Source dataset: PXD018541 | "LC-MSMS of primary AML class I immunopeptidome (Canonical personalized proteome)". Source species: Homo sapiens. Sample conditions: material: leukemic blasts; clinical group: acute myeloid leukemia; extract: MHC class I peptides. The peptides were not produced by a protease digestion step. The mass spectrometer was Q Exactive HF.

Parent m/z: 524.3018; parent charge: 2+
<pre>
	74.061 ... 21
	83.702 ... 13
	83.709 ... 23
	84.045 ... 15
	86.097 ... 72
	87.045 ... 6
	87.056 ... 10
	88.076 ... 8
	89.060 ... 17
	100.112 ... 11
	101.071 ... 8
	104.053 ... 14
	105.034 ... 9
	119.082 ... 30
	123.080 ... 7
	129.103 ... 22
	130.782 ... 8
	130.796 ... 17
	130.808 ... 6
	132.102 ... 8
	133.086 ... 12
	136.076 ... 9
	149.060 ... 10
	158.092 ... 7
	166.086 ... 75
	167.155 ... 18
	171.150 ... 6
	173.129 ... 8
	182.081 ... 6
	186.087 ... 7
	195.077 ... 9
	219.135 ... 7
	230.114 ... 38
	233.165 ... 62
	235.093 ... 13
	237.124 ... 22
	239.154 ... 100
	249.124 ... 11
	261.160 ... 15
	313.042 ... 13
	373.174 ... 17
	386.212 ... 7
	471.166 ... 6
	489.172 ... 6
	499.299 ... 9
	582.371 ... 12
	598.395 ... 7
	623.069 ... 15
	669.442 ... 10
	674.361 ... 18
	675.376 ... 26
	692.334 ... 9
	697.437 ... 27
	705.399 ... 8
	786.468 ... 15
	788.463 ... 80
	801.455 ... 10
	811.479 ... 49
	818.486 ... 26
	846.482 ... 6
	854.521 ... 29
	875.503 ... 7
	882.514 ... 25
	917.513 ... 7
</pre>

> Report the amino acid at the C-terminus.
The residue is phenylalanine (F).

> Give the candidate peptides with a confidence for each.
#1 TQIRVVNAF (confidence 99%)

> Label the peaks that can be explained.
y1 = 166.09, y2 = 237.12, y6 = 705.40, y7 = 818.49, b2 = 230.11, b4 = 499.30, b6 = 697.44, b7 = 811.48, b8 = 882.51, y7-NH3 = 801.46, a1 = 74.06, a6 = 669.44, a8 = 854.52, Imm-Q-NH3 = 84.05, Imm-L/I = 86.10, Imm-N = 87.06, Imm-Q = 101.07